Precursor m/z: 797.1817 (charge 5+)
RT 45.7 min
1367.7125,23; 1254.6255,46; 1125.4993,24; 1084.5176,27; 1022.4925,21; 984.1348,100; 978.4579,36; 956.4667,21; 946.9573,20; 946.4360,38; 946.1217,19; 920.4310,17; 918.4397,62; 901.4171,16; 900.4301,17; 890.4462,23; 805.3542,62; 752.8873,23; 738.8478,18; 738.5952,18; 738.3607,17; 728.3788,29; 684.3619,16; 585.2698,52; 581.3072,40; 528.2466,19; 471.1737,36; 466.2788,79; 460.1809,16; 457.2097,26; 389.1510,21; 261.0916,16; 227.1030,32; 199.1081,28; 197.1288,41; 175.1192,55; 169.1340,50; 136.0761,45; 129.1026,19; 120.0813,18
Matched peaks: 120.0813 is imm(F), 136.0761 is imm(Y), 175.1192 is y1, 466.2788 is y3, 581.3072 is y4, 684.3619 is y11^2+, 728.3788 is y5, 752.8873 is y12^2+, 946.9573 is b16-17^2+, 956.4667 is y7, 1084.5176 is y8, 1254.6255 is y10, 1367.7125 is y11
Peptide: SNKRNGIDVDKWDYFARDC[Carbamidomethyl]HHLGIQNNFDYKR
Confidence: 90%
Modified residues: carbamidomethylation on C19 | Calculated mass: 3980.8877 Da | Mass error: -3.9 ppm | Explained intensity: 34% | Source protein: Deoxynucleoside triphosphate triphosphohydrolase SAMHD1 (SAMHD1, Q9Y3Z3) | Taxon: Homo sapiens | Precursor neutral mass: 3980.872 Da | Order taken from the database: S1-H20, G23-I24, Y30-K31

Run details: The sample originates from Homo sapiens. Ion dissociation was performed by HCD.